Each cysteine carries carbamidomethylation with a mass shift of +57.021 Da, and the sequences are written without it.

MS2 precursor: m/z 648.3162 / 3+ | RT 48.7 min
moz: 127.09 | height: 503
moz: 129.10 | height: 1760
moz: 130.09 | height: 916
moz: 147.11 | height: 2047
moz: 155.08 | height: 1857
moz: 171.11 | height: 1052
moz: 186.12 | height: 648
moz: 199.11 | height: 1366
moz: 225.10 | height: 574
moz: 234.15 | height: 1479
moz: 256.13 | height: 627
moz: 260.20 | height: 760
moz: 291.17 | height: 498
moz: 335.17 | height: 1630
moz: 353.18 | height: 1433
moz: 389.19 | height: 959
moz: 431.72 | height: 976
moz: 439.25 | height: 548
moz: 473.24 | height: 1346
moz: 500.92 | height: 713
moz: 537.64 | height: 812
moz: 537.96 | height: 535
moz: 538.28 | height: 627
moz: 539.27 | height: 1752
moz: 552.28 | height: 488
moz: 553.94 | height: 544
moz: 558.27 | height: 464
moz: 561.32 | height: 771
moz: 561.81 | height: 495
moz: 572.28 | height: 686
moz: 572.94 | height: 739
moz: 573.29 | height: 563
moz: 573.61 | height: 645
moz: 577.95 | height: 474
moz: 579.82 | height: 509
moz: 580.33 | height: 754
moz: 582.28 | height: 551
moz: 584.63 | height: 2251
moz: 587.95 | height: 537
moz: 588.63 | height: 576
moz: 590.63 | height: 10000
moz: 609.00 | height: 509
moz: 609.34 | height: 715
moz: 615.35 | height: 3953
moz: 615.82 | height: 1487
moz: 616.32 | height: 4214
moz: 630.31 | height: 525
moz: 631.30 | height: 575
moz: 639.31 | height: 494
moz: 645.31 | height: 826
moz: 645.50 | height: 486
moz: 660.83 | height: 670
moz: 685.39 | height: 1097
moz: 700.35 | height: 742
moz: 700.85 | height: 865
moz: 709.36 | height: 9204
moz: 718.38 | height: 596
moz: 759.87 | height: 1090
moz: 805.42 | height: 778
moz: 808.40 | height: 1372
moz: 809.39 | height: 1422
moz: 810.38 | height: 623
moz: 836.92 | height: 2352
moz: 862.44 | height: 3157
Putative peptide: [Acetyl]-MPGPTPSGTNVGSSGRSPSK, 99%
Precursor mass error: +2.7 ppm
Protein: Protein transport protein Sec61 subunit beta (SEC61B, P60468)
Organism: Homo sapiens
Precursor neutral mass: 1941.927 Da
Fragment matches: {"y19 3+": 590.63, "y15 2+": 709.36, "y9": 862.44, "y18 2+": 836.92, "y1": 147.11, "y1-H2O": 129.10, "y17 3+": 539.27, "y2": 234.15, "int PGPT": 353.18, "y17 2+": 808.40, "y16 2+": 759.87, "y9 2+": 431.72, "y1-NH3": 130.09, "y15-NH3 2+": 700.85, "y8": 805.42, "y15-H2O 2+": 700.35, "y14 2+": 660.83, "int GPT": 256.13, "y11 2+": 538.28, "y7": 718.38}

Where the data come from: The sample originates from Homo sapiens. Sample details: method: Q Exactive, LC-MS/MS. The sample was digested using trypsin. Fragmentation type: HCD.